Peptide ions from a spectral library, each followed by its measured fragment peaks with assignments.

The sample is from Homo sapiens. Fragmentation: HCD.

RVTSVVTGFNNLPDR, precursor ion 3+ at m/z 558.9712
(110.07 : 4)
(120.08 : 62) [F immonium]
(136.08 : 5)
(173.13 : 4) [internal VT-28]
(175.12 : 33) [y1]
(177.10 : 22) [internal GF-28]
(183.11 : 4) [internal VT-18]
(201.12 : 8) [internal VT]
(205.10 : 10) [internal GF]
(229.09 : 9) [internal NN]
(262.12 : 6) [internal FN]
(290.15 : 4) [y2]
(363.22 : 13) [b7-18^2]
(370.17 : 12) [y3-17]
(372.22 : 8) [b7^2]
(377.73 : 5)
(387.20 : 99) [y3]
(391.73 : 14) [b8-18^2]
(426.25 : 7) [b4-18]
(431.24 : 7)
(444.26 : 19) [b4]
(500.28 : 29) [y4]
(508.75 : 4)
(515.33 : 26) [a5]
(525.31 : 4) [b5-18]
(530.30 : 7)
(543.33 : 100) [b5]
(547.62 : 5)
(580.29 : 4)
(588.31 : 7) [b11^2]
(597.30 : 4) [y5-17]
(614.32 : 33) [y5]
(614.40 : 19)
(615.32 : 12)
(615.42 : 8)
(620.83 : 6)
(621.33 : 10)
(629.38 : 8)
(638.32 : 4)
(642.40 : 69) [b6]
(644.85 : 4) [b12^2]
(676.34 : 6)
(676.85 : 7)
(699.43 : 4)
(711.34 : 15) [y6-17]
(715.45 : 6) [a7]
(725.42 : 4)
(728.36 : 57) [y6]
(739.34 : 7)
(743.44 : 23) [b7]
(756.44 : 4)
(772.47 : 7) [a8]
(800.46 : 55) [b8]
(858.41 : 6) [y7-17]
(875.44 : 15) [y7]
(891.51 : 6)
(915.43 : 12) [y8-17]
(919.54 : 9) [a9]
(932.46 : 37) [y8]
(947.54 : 14) [b9]
(1016.48 : 13) [y9-17]
(1033.51 : 32) [y9]
(1061.58 : 6) [b10]
(1175.62 : 7) [b11]
ID confidence: secure, 99%

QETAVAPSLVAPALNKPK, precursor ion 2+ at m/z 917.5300
(129.10 : 2) [y1-18]
(230.11 : 3) [a2]
(240.10 : 2) [b2-18]
(241.08 : 3) [b2-17]
(244.17 : 5) [y2]
(258.11 : 11) [b2]
(272.16 : 4) [internal TAV]
(284.12 : 3) [internal ETA-18]
(298.18 : 2) [internal PSL]
(302.13 : 3) [internal ETA]
(324.12 : 5)
(329.15 : 2)
(341.15 : 7) [b3-18]
(342.13 : 7) [b3-17]
(343.19 : 2) [internal TAVA]
(359.16 : 7) [b3]
(367.16 : 3)
(368.16 : 3)
(372.26 : 2) [y3]
(383.19 : 3)
(385.17 : 4)
(394.17 : 2)
(395.16 : 9)
(396.22 : 2) [internal PALN]
(401.20 : 4) [internal ETAV]
(412.18 : 14) [b4-18]
(413.17 : 20) [b4-17]
(430.19 : 13) [b4]
(454.23 : 3)
(468.28 : 5) [internal PSLVA]
(472.24 : 3)
(484.24 : 5)
(486.30 : 3) [y4]
(501.23 : 3)
(501.26 : 4) [a5]
(511.25 : 9) [b5-18]
(512.24 : 13) [b5-17]
(524.32 : 14) [internal PALNK]
(529.26 : 10) [b5]
(555.28 : 4)
(572.30 : 2) [a6]
(582.29 : 12) [b6-18]
(583.28 : 7) [b6-17]
(595.36 : 5)
(600.30 : 9) [b6]
(617.88 : 5) [y12^2]
(653.40 : 5) [y13^2]
(749.46 : 3)
(750.45 : 2) [y7-17]
(767.48 : 24) [y7]
(838.51 : 17) [y8]
(908.52 : 12) [precursor-18^2]
(937.58 : 12) [y9]
(991.60 : 6)
(1050.68 : 4)
(1062.63 : 2)
(1137.70 : 5) [y11]
(1216.73 : 2) [y12-18]
(1217.73 : 4) [y12-17]
(1234.75 : 100) [y12]
(1305.79 : 45) [y13]
(1404.85 : 7) [y14]
(1475.89 : 4) [y15]
(1576.94 : 3) [y16]
ID confidence: secure, 99%

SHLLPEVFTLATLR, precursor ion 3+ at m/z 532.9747
(110.07 : 4) [H immonium]
(120.08 : 74) [F immonium]
(158.09 : 2) [y1-17]
(175.12 : 17) [y1]
(176.11 : 5)
(185.13 : 2) [internal LA]
(187.14 : 14) [internal TL-28]
(199.11 : 5) [internal PE-28]
(208.07 : 5)
(215.14 : 7) [internal TL]
(219.15 : 2)
(221.13 : 7) [internal FT-28]
(225.10 : 37) [b2]
(227.10 : 15) [internal PE]
(231.11 : 10) [internal FT-18]
(239.09 : 6)
(249.12 : 6) [internal FT]
(251.15 : 2) [internal HL]
(268.16 : 2) [internal TLA-18]
(271.18 : 6) [y2-17]
(286.17 : 4) [internal TLA]
(288.20 : 7) [y2]
(320.17 : 2) [b3-18]
(326.17 : 7) [internal PEV]
(330.18 : 2) [b6-18^2]
(338.18 : 65) [b3]
(372.22 : 4) [y3-17]
(388.72 : 4) [b7^2]
(389.25 : 25) [y3]
(392.23 : 8)
(402.24 : 6) [y7-18^2]
(423.27 : 7) [a4]
(442.28 : 7) [y4-18]
(443.26 : 5) [y4-17]
(451.26 : 63) [b4]
(460.29 : 100) [y4]
(489.28 : 2)
(503.77 : 4) [b9-18^2]
(512.77 : 4) [b9^2]
(527.30 : 2) [precursor-17^3]
(556.27 : 2)
(564.82 : 6) [y10-18^2]
(573.37 : 67) [y5]
(630.39 : 4)
(649.37 : 2) [a6]
(656.41 : 5) [y6-18]
(657.40 : 2)
(659.35 : 2) [b6-18]
(663.34 : 7)
(674.42 : 74) [y6]
(677.36 : 39) [b6]
(684.40 : 5)
(748.43 : 9) [a7]
(758.41 : 6) [b7-18]
(776.43 : 47) [b7]
(782.41 : 2)
(803.47 : 16) [y7-18]
(821.48 : 35) [y7]
(902.55 : 7) [y8-18]
(920.55 : 4) [y8]
(923.50 : 8) [b8]
(1006.53 : 9) [b9-18]
(1024.55 : 5) [b9]
(1031.61 : 2)
ID confidence: secure, 99%

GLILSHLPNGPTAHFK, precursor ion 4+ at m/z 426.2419
(110.07 : 20) [H immonium]
(120.08 : 27) [F immonium]
(129.10 : 22) [y1-18]
(130.09 : 13) [y1-17]
(136.08 : 7)
(143.12 : 100) [a2]
(147.11 : 28) [y1]
(171.11 : 24) [b2]
(173.13 : 6) [internal LS-28]
(175.12 : 7)
(197.13 : 17)
(199.18 : 32)
(201.12 : 5) [internal LS]
(207.11 : 13)
(215.14 : 7)
(223.15 : 7) [internal HL-28]
(225.10 : 36) [internal SH]
(251.15 : 21) [internal HL]
(284.01 : 7)
(285.13 : 7) [internal HF]
(294.18 : 17) [y2]
(299.67 : 12)
(320.17 : 8) [internal LSH-18]
(338.18 : 51) [internal LSH]
(348.17 : 6)
(349.20 : 15)
(350.69 : 23) [y6^2]
(354.69 : 7)
(361.24 : 11)
(366.18 : 8) [internal PNGP]
(368.69 : 6)
(396.73 : 6)
(398.22 : 5)
(404.74 : 13)
(423.27 : 8)
(431.24 : 7) [y3]
(451.27 : 28) [internal ILSH]
(461.28 : 8)
(465.27 : 18)
(467.92 : 19)
(476.24 : 6) [y9-17^2]
(484.75 : 13) [y9^2]
(502.28 : 8) [y4]
(519.27 : 6)
(527.26 : 19)
(564.35 : 8)
(598.33 : 6)
(603.32 : 26) [y5]
(626.33 : 46)
(637.31 : 5)
(638.29 : 16)
(655.32 : 7)
(700.37 : 16) [y6]
(701.37 : 18) [y13-17^2]
(702.39 : 5)
(719.38 : 5)
(725.40 : 14)
(737.36 : 8)
(754.38 : 13)
(757.40 : 7) [y7]
(950.49 : 6) [y9-18]
(951.47 : 7) [y9-17]
(968.50 : 29) [y9]
(1599.99 : 5)
ID confidence: secure, 99%